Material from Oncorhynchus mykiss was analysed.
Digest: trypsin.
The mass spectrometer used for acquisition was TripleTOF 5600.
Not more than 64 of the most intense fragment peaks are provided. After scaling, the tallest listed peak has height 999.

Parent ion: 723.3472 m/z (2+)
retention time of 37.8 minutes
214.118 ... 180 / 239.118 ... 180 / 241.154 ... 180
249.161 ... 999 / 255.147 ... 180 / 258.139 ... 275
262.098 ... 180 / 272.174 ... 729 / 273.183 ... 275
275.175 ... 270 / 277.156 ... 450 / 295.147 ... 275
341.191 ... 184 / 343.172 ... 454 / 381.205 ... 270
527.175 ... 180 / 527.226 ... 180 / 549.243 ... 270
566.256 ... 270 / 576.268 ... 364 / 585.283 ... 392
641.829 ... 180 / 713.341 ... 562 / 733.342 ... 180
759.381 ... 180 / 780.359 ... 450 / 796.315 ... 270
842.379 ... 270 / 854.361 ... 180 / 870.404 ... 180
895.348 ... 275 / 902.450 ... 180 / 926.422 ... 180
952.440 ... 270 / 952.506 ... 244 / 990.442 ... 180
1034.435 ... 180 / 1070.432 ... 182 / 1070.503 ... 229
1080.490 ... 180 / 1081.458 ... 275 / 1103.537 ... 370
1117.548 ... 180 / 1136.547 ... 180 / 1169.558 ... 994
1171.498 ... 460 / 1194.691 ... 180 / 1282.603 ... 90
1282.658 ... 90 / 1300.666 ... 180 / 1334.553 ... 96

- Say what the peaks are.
  275.175: y2, 576.268: y4, 713.341: y5, 842.379: y6, 1282.603: y10, 277.156: b2, 733.342: b6, 870.404: b7, 1171.498: b9, 258.139: y2-NH3, 527.226: y8-NH3^2, 249.161: a2

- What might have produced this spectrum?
  YLVNNEHWDQK 99%

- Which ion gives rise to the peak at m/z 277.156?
  The peak at m/z 277.156 comes from b2, that is, the first 2 residues (YL), charge 1+.

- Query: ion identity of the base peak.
  The peak at m/z 249.161 is the ion a2, which here means the first 2 residues (YL), charge 1+, minus CO.